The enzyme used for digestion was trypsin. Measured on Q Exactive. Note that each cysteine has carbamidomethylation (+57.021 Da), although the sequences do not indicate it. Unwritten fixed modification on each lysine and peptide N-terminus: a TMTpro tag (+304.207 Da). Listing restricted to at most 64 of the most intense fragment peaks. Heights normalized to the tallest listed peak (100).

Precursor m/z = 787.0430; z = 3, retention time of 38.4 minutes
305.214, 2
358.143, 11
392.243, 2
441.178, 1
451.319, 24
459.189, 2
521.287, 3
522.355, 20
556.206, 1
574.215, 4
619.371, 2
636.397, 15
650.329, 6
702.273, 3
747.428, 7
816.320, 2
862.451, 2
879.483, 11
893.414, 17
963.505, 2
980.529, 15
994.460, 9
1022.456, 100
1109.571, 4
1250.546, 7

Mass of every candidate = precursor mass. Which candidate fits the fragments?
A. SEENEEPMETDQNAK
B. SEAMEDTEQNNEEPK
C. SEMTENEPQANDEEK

Option: A; peptide: SEENEEPMETDQNAK. Matched b and y ions by option: 12 for A, 3 for B and 3 for C.

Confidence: confident
Ion assignments:
- 1022.456: b6+
- 451.319: y1+
- 522.355: y2+
- 893.414: b5+
- 636.397: y3+
- 980.529: y6+
- 358.143: int. EPM
- 879.483: y5+
- 994.460: a6+
- 1250.546: b8+
- 747.428: y4-NH3+
- 650.329: b3+
- 574.215: int. PMETD
- 1109.571: y7+
- 521.287: b2+
- 702.273: int. PMETDQ
- 963.505: y6-NH3+
- 459.189: int. PMET
- 392.243: b1+
- 862.451: y5-NH3+
- 305.214: cleaved tag
- 619.371: y3-NH3+